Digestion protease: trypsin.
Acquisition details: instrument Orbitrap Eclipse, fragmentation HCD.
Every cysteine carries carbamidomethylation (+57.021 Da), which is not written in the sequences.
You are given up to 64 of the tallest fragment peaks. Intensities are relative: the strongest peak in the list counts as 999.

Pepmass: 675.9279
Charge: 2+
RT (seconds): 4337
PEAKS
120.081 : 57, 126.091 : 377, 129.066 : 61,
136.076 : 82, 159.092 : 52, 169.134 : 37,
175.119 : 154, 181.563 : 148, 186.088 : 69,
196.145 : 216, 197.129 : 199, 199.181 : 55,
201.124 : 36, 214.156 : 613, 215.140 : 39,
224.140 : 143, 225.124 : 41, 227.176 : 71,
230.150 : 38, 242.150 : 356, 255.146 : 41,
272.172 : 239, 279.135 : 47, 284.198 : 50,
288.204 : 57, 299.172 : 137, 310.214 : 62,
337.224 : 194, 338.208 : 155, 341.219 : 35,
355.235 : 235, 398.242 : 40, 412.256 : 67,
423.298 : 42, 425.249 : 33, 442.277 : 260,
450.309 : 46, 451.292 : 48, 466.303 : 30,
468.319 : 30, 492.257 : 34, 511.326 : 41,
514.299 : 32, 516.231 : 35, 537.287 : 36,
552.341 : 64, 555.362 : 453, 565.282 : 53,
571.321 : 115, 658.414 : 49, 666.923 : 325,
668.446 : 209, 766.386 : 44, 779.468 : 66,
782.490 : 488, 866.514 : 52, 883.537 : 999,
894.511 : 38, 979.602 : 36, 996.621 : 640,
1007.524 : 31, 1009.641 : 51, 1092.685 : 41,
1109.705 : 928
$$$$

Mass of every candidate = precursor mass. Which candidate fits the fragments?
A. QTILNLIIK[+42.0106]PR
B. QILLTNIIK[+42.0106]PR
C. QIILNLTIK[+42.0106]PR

QILLTNIIK[+42.0106]PR, option B. Ion matches (b and y): 5 for A, 12 for B and 10 for C.

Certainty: near certain, 99%
Ions assigned:
- 126.091: K(ac)-NH3 immonium
- 175.119: y1
- 197.129: internal-LT-H2O
- 199.181: internal-IL-CO
- 214.156: a2
- 215.140: internal-LT
- 224.140: b2-H2O
- 225.124: b2-NH3
- 227.176: internal-IL
- 242.150: b2
- 255.146: y2-NH3
- 272.172: y2
- 284.198: internal-IK[+42.0106]
- 337.224: b3-H2O
- 338.208: b3-NH3
- 341.219: internal-NII
- 355.235: b3
- 425.249: y3-NH3
- 442.277: y3
- 450.309: b4-H2O
- 451.292: b4-NH3
- 468.319: b4
- 511.326: internal-NIIK[+42.0106]
- 552.341: b5-NH3
- 555.362: y4
- 666.923: precursor-H2O++
- 668.446: y5
- 779.468: b7-NH3
- 782.490: y6
- 866.514: y7-NH3
- 883.537: y7
- 979.602: y8-NH3
- 996.621: y8
- 1092.685: y9-NH3
- 1109.705: y9